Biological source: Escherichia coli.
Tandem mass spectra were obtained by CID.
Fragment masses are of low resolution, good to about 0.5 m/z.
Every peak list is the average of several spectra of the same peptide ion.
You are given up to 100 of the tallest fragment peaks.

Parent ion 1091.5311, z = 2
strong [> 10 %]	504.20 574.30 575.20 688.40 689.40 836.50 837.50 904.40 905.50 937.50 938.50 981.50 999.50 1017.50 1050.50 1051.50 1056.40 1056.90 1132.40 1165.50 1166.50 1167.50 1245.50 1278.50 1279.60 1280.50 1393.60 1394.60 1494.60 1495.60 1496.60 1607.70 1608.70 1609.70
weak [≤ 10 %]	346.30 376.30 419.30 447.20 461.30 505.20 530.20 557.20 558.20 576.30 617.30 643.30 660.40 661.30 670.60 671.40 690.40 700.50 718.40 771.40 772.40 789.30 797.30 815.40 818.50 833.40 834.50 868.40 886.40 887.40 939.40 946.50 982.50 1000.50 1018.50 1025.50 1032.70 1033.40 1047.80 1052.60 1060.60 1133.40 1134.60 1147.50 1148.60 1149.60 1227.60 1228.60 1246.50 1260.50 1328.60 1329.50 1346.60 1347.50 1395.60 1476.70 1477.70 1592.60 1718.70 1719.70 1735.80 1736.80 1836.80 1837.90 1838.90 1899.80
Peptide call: APDYQITDIDLTFDLDAQK
Assignment confidence: 0.99
PTMs: none
Calculated monoisotopic mass: 2181.0477 Da
Source protein: Aminopeptidase N (pepN, P04825)
Protein positions: 15-33
Protein's organism: Escherichia coli
Order not fixed by the main ion series: P2-Y4, A17-K19
Identified fragments: y3 (346.30); y4 (461.30); y5 (574.30); y6 (689.40); y7 (836.50); y8 (937.50); y9 (1050.50); y10 (1165.50); y11 (1278.50); y12 (1393.60); y13 (1494.60); y14 (1607.70); y15 (1735.80); y15 2+ (868.40); y18 2+ (1056.40); b4 (447.20); b5 (575.20); b6 (688.40); b7 (789.30); b8 (904.40); b9 (1017.50); b10 (1132.40); b11 (1245.50); b12 (1346.60); b14 (1608.70); b16 (1836.80); y7-H2O (818.50); y9-NH3 (1033.40); y10-H2O (1147.50); y11-H2O (1260.50); b5-NH3 (558.20); b7-H2O (771.40); b8-H2O (886.40); b9-H2O (999.50); b11-H2O (1227.60); b12-H2O (1328.60); a4 (419.30); a6 (660.40); b13-NH3 or y13-H2O (1476.70); b5 M+1 (576.30); y6 M+1 (690.40); y7 M+1 (837.50); b8 M+1 (905.50); y8 M+1 (938.50); b9 M+1 (1018.50); y9 M+1 (1051.50); b10 M+1 (1133.40); y10 M+1 (1166.50); b11 M+1 (1246.50); y11 M+1 (1279.60); b12 M+1 (1347.50); y12 M+1 (1394.60); y13 M+1 (1495.60); b14 M+1 (1609.70); y15 M+1 (1736.80); b16 M+1 (1837.90)